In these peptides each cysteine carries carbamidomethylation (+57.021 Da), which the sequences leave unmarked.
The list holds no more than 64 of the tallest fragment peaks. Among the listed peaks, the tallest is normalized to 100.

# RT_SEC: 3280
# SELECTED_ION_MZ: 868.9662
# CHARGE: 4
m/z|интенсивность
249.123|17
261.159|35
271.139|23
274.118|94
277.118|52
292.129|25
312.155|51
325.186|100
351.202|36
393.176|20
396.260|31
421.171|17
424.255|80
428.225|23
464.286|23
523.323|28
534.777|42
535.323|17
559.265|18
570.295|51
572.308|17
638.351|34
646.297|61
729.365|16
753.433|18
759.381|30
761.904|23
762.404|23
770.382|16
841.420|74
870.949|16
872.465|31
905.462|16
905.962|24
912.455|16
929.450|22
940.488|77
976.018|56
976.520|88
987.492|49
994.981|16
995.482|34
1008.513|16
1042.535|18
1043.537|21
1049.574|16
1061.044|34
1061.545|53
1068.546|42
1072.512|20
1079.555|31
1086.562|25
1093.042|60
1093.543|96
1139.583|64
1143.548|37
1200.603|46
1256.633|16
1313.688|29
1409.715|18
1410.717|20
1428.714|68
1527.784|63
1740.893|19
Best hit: GVIFHTDAVQAVGNIPINVVDLNVDLLSMSGHK
Confidence: 99%
Monoisotopic mass: 3471.8184 Da
Precursor error: +5.0 ppm
Explained intensity: 58%
Precursor neutral mass: 3471.836 Da
Fragment assignments: 325.186 (int NIP), 976.520 (y18^2+ iso1), 424.255 (int PINV), 940.488 (b9), 841.420 (b8), 1428.714 (y13), 1139.583 (b11), 1527.784 (y14), 646.297 (y6), 976.018 (y18^2+), 570.295 (b11^2+), 987.492 (y9), 1200.603 (y11), 1068.546 (b10), 534.777 (b10^2+), 261.159 (int IF), 638.351 (int PINVVD), 872.465 (y8), 759.381 (y7), 1313.688 (y12), 523.323 (int PINVV), 1086.562 (y10), 762.404 (b15^2+ iso1), 428.225 (y4), 271.139 (int VGN), 761.904 (b15^2+), 1410.717 (b14 iso1), 1740.893 (y16), 1409.715 (b14), 559.265 (y5), 770.382 (b7), 870.949 (y16^2+)
Probable co-eluting peptide: GSFEPVDLFYGHIAGM[Oxidation]DAFALGFK, charge 3, m/z 869.09; its peaks: 292.129 (b3), 351.202 (y3), 421.171 (b4), 464.286 (y4), 535.323 (y5), 753.433 (y7), 1072.512 (y10), 1143.548 (y11), 1256.633 (y12)

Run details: Sample conditions: organism: SEM1b microbial consortium (Ruminiclostridium thermocellum, Coprothermobacter proteolyticus, Methanothermobacter thermautotrophicus and others); material: cells from culture; medium: spruce cellulose medium; time: 13 h. Proteolysis: trypsin. Acquisition: HCD on Q Exactive.